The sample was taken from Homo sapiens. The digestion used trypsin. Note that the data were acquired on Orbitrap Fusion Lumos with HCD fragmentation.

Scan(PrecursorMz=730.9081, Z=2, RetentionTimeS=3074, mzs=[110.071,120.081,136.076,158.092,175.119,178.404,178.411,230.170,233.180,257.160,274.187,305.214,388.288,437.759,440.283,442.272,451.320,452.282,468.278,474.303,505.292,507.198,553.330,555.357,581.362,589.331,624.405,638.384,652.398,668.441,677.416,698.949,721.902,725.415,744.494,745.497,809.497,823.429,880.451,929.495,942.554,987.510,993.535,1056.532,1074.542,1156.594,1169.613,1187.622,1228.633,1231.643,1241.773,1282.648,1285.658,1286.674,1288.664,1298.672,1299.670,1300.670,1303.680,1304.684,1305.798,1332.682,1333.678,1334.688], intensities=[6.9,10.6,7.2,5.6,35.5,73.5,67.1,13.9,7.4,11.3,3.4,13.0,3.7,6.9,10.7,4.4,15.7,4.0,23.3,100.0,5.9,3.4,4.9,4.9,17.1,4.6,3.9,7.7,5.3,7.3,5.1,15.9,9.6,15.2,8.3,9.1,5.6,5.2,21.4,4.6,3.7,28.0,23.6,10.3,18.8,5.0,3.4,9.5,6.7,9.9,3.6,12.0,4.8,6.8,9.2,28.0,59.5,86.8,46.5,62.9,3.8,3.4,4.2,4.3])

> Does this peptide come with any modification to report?
Yes, a TMTpro tag on the N-terminus.

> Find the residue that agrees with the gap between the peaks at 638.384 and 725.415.
It works out to 87.031, which fits serine (S) (residue mass 87.032).

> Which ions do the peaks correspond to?
474.303 [y4] | 175.119 [y1] | 987.510 [b6] | 993.535 [y9] | 468.278 [b1] | 880.451 [y8] | 1074.542 [b7] | 581.362 [b2] | 725.415 [b4] | 305.214 [whole tag] | 257.160 [y2-NH3] | 440.283 [a1] | 120.081 [F immonium] | 1056.532 [b7-H2O] | 721.902 [prec-H2O^2] | 1187.622 [b8] | 638.384 [b3] | 136.076 [Y immonium] | 158.092 [y1-NH3] | 823.429 [y7] | 589.331 [y5] | 274.187 [y2] | 1169.613 [b8-H2O]

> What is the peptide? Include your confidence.
1. (+304.21)-YLGSFDSIVR 0.99